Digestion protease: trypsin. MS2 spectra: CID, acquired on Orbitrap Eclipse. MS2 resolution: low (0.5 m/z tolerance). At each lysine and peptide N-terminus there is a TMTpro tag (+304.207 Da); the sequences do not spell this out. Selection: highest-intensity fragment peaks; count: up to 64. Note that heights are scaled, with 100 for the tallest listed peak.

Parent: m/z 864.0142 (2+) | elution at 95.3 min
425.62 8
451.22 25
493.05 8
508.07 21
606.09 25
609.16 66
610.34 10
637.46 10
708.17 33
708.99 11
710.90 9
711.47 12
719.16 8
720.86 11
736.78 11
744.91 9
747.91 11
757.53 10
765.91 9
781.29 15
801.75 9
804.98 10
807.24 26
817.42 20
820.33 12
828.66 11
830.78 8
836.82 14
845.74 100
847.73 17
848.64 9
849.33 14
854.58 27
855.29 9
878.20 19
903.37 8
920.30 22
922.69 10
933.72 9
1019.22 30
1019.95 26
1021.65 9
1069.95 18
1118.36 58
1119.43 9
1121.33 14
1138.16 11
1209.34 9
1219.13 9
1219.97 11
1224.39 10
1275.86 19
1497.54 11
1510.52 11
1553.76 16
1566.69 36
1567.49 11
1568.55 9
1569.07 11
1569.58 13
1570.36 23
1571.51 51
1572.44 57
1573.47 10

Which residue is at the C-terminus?
Lysine, i.e. K.

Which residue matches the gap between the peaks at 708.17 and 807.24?
Spacing 99.07 -> valine (V), residue mass 99.07.

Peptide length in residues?
Number of residues: 11.

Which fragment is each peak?
508.07 [y2], 609.16 [y3], 708.17 [y4], 807.24 [y5], 878.20 [y6], 1121.33 [y8], 493.05 [b2], 606.09 [b3], 849.33 [b5], 920.30 [b6], 1019.22 [b7], 1118.36 [b8], 610.34 [y3 isotope], 708.99 [y4 isotope], 1119.43 [b8 isotope]

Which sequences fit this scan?
TSLNEAVVTGK
How sure: 0.99

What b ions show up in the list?
b2, b3, b5, b6, b7 and b8.

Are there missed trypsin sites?
No missed cleavages.